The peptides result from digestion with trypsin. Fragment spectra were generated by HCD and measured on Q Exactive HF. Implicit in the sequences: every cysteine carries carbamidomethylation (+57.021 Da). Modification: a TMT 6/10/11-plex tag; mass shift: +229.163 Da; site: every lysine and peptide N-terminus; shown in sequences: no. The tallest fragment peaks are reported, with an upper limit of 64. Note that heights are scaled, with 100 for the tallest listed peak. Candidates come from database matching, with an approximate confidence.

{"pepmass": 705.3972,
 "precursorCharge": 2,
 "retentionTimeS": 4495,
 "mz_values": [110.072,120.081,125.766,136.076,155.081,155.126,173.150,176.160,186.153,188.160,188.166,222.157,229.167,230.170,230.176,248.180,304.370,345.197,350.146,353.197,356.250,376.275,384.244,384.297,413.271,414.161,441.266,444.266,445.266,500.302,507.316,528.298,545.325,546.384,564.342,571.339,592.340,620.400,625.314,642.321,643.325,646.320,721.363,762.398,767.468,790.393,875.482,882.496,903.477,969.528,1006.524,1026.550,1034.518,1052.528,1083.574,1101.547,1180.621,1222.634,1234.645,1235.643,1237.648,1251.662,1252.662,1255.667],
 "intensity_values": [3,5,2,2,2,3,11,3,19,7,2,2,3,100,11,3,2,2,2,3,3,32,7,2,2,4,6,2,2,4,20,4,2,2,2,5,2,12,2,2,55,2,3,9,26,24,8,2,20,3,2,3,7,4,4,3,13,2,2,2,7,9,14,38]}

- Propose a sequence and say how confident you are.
  PGGSDFLMK
Confidence: very strong

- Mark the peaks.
  imm. F (120.081) | whole tag (230.170) | a(2) (356.250) | y(1) (376.275) | b(2) (384.244) | a(3) (413.271) | b(3) (441.266) | a(4) (500.302) | y(2) (507.316) | b(4) (528.298) | y(3) (620.400) | b(5)-18 (625.314) | b(5) (643.325) | a(6) (762.398) | y(4) (767.468) | b(6) (790.393) | a(7) (875.482) | y(5) (882.496) | b(7) (903.477) | y(6) (969.528) | a(8) (1006.524) | y(7) (1026.550) | b(8) (1034.518) | y(8) (1083.574)